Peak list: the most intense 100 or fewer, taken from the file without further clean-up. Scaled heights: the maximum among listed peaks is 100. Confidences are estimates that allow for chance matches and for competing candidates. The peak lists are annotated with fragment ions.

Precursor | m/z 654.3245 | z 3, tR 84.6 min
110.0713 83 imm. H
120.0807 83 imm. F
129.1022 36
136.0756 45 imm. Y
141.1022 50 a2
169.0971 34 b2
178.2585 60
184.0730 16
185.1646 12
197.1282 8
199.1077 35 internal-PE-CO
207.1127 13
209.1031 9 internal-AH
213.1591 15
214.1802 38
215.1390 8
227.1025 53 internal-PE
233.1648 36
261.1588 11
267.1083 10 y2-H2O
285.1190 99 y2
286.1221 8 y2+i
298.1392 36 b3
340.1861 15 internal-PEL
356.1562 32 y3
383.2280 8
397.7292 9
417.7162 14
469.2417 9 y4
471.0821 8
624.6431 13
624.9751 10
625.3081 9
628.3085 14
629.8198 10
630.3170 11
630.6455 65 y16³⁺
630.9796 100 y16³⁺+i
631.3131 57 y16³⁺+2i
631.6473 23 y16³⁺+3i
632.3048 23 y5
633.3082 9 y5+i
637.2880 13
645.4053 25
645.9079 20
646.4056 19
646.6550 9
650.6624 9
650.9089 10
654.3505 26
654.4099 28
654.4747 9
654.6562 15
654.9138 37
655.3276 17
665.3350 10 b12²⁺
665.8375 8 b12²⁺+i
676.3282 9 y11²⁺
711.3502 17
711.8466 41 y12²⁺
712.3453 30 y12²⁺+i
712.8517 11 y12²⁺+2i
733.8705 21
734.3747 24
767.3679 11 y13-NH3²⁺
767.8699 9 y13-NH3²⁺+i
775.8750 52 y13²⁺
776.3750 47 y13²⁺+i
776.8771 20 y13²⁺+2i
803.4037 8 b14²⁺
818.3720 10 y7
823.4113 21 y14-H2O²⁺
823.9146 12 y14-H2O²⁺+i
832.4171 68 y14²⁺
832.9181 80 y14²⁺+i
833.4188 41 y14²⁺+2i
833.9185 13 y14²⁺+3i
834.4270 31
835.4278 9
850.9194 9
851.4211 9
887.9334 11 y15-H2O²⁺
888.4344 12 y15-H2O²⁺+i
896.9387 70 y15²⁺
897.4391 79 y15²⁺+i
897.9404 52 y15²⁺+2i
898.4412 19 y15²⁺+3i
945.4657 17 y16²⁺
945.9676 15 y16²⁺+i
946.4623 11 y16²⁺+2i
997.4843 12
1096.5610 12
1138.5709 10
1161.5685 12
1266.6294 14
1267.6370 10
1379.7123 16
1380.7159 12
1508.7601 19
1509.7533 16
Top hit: APELQAVRMFADYLAHE, 99%
Modifications: none; Monoisotopic mass: 1959.9513 Da; Precursor error: +0.2 ppm; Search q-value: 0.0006; Protein: Coatomer subunit epsilon (COPE, O14579); Location: 78-94; Organism: Homo sapiens; Order not fixed by the main ion series: V7-F10, A11-D12, H16-E17

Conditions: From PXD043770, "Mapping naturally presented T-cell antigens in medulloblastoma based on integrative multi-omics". Sample: Homo sapiens. The sample: material: brain tumor tissue; clinical group: medulloblastoma; extract: HLA class II immunoprecipitation (Tü39 and L243). Protease digestion: not performed. Tandem mass spectra were obtained on Orbitrap Fusion Lumos by means of HCD fragmentation.